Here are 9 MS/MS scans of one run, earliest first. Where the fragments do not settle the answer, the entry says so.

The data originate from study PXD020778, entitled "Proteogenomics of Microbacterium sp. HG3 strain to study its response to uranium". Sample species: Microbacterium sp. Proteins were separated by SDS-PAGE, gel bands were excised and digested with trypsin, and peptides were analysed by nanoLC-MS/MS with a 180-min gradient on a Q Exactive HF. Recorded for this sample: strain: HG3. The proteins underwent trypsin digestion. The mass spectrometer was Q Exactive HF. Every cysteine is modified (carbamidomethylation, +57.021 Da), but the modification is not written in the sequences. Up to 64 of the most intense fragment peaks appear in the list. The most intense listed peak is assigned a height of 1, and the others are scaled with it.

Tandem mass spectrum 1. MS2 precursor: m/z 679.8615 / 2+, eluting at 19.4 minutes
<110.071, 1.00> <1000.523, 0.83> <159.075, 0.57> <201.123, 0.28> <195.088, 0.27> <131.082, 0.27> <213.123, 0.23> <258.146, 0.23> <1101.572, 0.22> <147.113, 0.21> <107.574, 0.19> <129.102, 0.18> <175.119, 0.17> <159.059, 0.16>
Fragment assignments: 129.102 = y1-H2O; 131.082 = a2; 147.113 = y1; 159.075 = b2; 201.123 = y2-NH3; 258.146 = b3; 1000.523 = y9; 1101.572 = y10
Top candidate: SAVTPEDAKELAK
How sure: good
Modified residues: none
Calculated monoisotopic mass: 1357.7089 Da
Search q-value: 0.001
Measured neutral mass: 1357.708 Da

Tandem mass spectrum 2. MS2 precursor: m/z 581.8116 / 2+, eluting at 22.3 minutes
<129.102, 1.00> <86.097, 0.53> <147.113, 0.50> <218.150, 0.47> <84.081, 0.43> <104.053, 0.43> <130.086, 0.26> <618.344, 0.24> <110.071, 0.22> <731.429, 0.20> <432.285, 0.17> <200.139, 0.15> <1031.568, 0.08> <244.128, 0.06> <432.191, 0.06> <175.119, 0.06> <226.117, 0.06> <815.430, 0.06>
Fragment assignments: 84.081 = K-NH3 immonium; 86.097 = L/I immonium; 104.053 = M immonium; 129.102 = y1-H2O; 130.086 = y1-NH3; 147.113 = y1; 200.139 = y2-H2O; 218.150 = y2; 244.128 = int DK; 432.191 = b4; 432.285 = y4; 618.344 = y6; 731.429 = y7; 1031.568 = y10
Top candidate: MGDKLADTIAK
How sure: firm
Modified residues: none
Calculated monoisotopic mass: 1161.6064 Da
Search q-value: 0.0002
Measured neutral mass: 1161.609 Da

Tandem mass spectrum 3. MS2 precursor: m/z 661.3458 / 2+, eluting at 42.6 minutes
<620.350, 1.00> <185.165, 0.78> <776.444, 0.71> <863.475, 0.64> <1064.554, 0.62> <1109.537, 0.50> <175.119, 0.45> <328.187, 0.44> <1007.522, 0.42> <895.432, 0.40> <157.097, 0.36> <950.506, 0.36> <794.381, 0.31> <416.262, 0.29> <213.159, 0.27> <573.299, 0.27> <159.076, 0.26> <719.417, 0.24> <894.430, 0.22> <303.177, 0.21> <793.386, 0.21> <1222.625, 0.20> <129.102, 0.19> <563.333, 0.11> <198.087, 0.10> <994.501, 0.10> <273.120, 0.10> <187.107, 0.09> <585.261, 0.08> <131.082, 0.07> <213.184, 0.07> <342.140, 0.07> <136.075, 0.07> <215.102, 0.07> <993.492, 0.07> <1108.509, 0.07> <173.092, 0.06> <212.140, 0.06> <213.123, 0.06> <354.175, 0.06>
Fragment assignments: 129.102 = a2; 131.082 = int GT-CO; 157.097 = b2; 159.076 = int GT; 175.119 = y1; 273.120 = int GTGG; 303.177 = y2; 354.175 = b5-H2O; 416.262 = y3; 563.333 = y4; 585.261 = b8-H2O; 620.350 = y5; 719.417 = y6; 776.444 = y7; 863.475 = y8; 950.506 = y9; 1007.522 = y10; 1064.554 = y11; 1222.625 = y13
Top candidate: VGTGGSSGVGFLQR
How sure: firm
Modified residues: none
Calculated monoisotopic mass: 1320.6786 Da
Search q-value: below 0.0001
Measured neutral mass: 1320.677 Da
Looks chimeric with: VIDVTGYPETAR (2+), giving 213.159 = b2; 328.187 = b3; 573.299 = y5; 793.386 = y7; 894.430 = y8

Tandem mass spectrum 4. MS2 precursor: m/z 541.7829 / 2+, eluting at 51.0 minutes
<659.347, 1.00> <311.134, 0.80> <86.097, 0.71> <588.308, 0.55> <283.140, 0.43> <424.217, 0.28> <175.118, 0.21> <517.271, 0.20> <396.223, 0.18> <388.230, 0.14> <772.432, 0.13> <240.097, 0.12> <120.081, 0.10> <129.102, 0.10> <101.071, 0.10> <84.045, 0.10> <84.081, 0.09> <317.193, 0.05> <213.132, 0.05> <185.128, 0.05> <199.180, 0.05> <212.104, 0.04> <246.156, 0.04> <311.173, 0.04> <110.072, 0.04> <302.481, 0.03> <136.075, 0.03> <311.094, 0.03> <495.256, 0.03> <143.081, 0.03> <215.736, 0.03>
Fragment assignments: 84.045 = a1; 86.097 = L/I immonium; 101.071 = Q immonium; 143.081 = int AA; 175.118 = y1; 185.128 = int AL; 212.104 = a3; 240.097 = b3; 246.156 = y2; 283.140 = a4; 311.134 = b4; 317.193 = y3; 388.230 = y4; 396.223 = a5; 424.217 = b5; 495.256 = b6; 517.271 = y5; 588.308 = y6; 659.347 = y7; 772.432 = y8
Top candidate: (pyro)-QGAALAAEAAAR
How sure: firm
Modified residues: cyclisation to pyroglutamate on the N-terminus
Calculated monoisotopic mass: 1081.5516 Da
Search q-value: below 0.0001
Measured neutral mass: 1081.551 Da

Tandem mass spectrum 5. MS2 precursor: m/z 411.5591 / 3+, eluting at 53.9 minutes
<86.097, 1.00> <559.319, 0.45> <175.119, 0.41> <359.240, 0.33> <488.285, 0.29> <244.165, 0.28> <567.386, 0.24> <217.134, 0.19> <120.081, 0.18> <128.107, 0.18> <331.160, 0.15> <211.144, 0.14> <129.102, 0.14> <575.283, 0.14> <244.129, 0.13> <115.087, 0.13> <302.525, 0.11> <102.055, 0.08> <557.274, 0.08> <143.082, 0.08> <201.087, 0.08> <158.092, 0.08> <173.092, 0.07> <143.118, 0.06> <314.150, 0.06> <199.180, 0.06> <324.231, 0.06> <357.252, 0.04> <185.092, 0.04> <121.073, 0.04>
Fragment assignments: 86.097 = L/I immonium; 102.055 = E immonium; 120.081 = F immonium; 158.092 = y1-NH3; 173.092 = int AE-CO; 175.119 = y1; 201.087 = int AE; 244.129 = b2; 359.240 = y3; 488.285 = y4; 557.274 = b5-H2O; 559.319 = y5; 575.283 = b5
Top candidate: KDPFSVAEALR
How sure: firm
Modified residues: none
Calculated monoisotopic mass: 1231.6561 Da
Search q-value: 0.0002
Measured neutral mass: 1231.655 Da

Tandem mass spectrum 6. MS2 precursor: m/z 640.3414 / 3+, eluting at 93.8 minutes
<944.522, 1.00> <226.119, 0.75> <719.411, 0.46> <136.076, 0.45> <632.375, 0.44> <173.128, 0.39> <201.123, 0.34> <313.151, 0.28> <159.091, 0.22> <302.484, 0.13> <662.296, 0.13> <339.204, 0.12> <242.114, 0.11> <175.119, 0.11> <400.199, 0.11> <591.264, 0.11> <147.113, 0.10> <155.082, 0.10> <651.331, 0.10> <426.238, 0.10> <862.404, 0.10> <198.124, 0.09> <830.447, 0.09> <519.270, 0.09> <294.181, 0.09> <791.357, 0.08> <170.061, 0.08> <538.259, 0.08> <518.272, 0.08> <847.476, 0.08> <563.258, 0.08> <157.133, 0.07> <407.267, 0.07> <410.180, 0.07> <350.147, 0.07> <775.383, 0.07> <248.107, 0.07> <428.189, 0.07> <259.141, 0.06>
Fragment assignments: 136.076 = Y immonium; 147.113 = y1; 155.082 = int PG; 159.091 = W immonium; 173.128 = a2; 198.124 = int PQ-CO; 201.123 = b2; 226.119 = int PQ; 242.114 = int SPG; 294.181 = y2; 313.151 = int PQS; 339.204 = int LPQ; 350.147 = int WY; 407.267 = y3; 426.238 = int LPQS; 538.259 = int PQSPQ; 632.375 = y5; 662.296 = int PGSWYA; 719.411 = y6; 830.447 = y7-NH3; 847.476 = y7; 862.404 = b8; 944.522 = y8
Top candidate: LSPGSWYALPQSPQLFK
How sure: firm
Modified residues: none
Calculated monoisotopic mass: 1917.9989 Da
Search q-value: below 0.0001
Measured neutral mass: 1918.002 Da

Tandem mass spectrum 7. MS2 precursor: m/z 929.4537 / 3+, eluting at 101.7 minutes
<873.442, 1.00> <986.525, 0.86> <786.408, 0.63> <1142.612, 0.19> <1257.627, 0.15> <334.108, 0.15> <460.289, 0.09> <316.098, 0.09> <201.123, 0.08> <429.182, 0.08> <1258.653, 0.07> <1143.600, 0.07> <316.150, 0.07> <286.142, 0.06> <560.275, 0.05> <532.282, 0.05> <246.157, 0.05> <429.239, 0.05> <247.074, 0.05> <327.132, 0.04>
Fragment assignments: 201.123 = int SL; 246.157 = y2; 247.074 = b2; 286.142 = int LDG; 316.098 = b3-H2O; 316.150 = int DSL; 327.132 = int PND; 334.108 = b3; 429.182 = b4-H2O; 460.289 = y4; 532.282 = a5; 560.275 = b5; 786.408 = y7; 873.442 = y8; 986.525 = y9; 1142.612 = y11; 1257.627 = y12
Top candidate: MDSLLTSTYSSETLDGVLSPNDTLAR
How sure: tentative
Not ruled out: MDSILTSTYSSETLDGVLSPNDTLAR (tentative)
Mass alone cannot separate the I and L versions.
Measured neutral mass: 2785.339 Da

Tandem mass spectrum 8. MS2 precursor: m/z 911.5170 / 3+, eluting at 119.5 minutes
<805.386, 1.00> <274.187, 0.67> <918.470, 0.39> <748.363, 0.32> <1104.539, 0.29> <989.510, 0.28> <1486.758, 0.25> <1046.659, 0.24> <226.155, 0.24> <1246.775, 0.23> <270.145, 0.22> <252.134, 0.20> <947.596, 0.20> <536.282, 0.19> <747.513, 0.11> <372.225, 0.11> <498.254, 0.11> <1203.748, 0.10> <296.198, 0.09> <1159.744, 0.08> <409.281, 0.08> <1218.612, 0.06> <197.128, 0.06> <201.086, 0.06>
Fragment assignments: 197.128 = int PV; 201.086 = int AE; 226.155 = b2; 252.134 = int PAT-H2O; 270.145 = int PAT; 274.187 = y2; 296.198 = int PVV; 409.281 = int PVVL; 498.254 = int PATID; 536.282 = y4; 747.513 = b7; 748.363 = y6; 805.386 = y7; 918.470 = y8; 947.596 = b9; 989.510 = y9; 1046.659 = b10; 1104.539 = y10; 1159.744 = b11; 1246.775 = b12; 1486.758 = y14
Top candidate: PKPVVLIAEVLSPATIDALGPDFDVR
How sure: firm
Modified residues: none
Calculated monoisotopic mass: 2731.5160 Da
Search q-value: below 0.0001
Measured neutral mass: 2731.529 Da

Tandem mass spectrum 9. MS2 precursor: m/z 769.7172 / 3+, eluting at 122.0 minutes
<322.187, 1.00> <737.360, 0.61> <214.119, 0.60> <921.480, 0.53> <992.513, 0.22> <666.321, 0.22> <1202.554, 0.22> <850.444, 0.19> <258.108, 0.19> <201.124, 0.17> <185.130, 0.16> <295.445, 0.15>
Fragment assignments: 185.130 = int LA; 214.119 = b2; 258.108 = int AAD; 322.187 = y2; 666.321 = y5; 737.360 = y6; 850.444 = y7; 921.480 = y8; 992.513 = y9
Top candidate: VNAPDTEAFAADLAALAQTDFR
How sure: good
Modified residues: none
Calculated monoisotopic mass: 2306.1179 Da
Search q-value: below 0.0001
Measured neutral mass: 2306.130 Da